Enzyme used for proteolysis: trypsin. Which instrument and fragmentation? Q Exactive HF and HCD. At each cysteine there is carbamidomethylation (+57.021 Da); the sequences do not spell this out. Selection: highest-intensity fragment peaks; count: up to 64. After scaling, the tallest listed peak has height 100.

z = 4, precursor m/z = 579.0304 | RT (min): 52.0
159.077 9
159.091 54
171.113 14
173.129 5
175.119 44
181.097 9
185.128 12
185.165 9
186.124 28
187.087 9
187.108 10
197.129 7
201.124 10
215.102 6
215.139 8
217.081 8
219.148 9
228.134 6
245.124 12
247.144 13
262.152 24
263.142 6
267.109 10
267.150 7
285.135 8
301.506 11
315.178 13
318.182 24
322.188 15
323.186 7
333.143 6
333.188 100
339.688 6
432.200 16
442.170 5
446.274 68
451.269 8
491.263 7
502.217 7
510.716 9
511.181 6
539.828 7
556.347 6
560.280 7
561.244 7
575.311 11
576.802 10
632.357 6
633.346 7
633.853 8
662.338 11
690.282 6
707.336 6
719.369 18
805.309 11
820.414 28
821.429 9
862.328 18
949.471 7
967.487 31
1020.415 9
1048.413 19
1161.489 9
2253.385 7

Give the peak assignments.
y(1): 175.119
y(2): 262.152
y(3): 333.188
y(4): 446.274
y(5): 575.311
y(6): 662.338
y(7): 719.369
y(8): 820.414
y(9): 967.487
y(11)²⁺: 576.802
y(12)²⁺: 633.346
b(3): 432.200
b(4): 561.244
b(5): 690.282
b(6): 805.309
b(7): 862.328
b(8): 1048.413
b(9): 1161.489
y(2)-NH3: 245.124
y(3)-H2O: 315.178
y(9)-H2O: 949.471
a(2): 267.150
a(8): 1020.415
TG internal: 159.077
IG internal: 171.113
IA internal: 185.128
GK internal: 186.124
SE internal: 217.081
HE internal: 267.109
FH internal: 285.135
HEED internal: 511.181
immonium W: 159.091
y(12)²⁺+i: 633.853

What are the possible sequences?
1. FFHEEDGWIGKFTGSEIASR - very strong, 99%

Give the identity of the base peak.
m/z 333.188 = y(3); the last 3 residues (ASR), charge 1+.

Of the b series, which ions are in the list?
b3, b4, b5, b6, b7, b8 and b9.